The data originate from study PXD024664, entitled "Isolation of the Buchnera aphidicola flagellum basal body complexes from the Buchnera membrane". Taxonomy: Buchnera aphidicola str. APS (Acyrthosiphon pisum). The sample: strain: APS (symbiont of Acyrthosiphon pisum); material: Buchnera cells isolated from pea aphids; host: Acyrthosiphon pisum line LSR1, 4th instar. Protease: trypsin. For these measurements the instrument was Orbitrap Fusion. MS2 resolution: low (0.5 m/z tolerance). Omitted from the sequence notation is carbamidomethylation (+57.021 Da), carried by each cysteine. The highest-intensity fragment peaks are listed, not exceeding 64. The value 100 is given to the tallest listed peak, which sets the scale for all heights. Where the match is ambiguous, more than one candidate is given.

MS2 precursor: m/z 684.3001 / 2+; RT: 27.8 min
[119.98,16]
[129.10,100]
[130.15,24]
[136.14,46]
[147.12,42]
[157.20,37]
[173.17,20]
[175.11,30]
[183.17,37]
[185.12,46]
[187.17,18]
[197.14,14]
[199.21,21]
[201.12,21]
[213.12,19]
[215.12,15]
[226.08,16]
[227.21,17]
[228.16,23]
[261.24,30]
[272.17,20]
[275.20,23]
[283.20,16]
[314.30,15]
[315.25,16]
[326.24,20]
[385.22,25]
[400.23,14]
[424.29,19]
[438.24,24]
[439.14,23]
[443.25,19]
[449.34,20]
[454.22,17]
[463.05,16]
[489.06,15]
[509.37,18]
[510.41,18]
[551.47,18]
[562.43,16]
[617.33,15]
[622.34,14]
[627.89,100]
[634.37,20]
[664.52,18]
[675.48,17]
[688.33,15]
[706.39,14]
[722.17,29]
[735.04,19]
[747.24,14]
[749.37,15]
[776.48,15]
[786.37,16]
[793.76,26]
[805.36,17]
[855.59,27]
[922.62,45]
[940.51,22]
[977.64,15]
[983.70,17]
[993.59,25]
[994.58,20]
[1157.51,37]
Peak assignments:
- y1, 147.12
- y2, 261.24
- y4, 449.34
- y5, 562.43
- y8, 940.51
- y10, 1157.51
- y11++, 627.89
- y1-H2O, 129.10
- a2, 183.17
- a4, 400.23
- parent-H2O++, 675.48
Suggested sequence: LPGCSMCLGMNK - 99%
Mods: only the fixed ones | Formula: C54H94N16O17S4 | Mass error: -0.7 ppm | From protein: 3-isopropylmalate dehydratase large subunit (leuC, P56934) | Protein positions: 404-415 | Neutral mass: 1366.586 Da | Residues the ladder does not order: G3-C4, S5-C7, G9-M10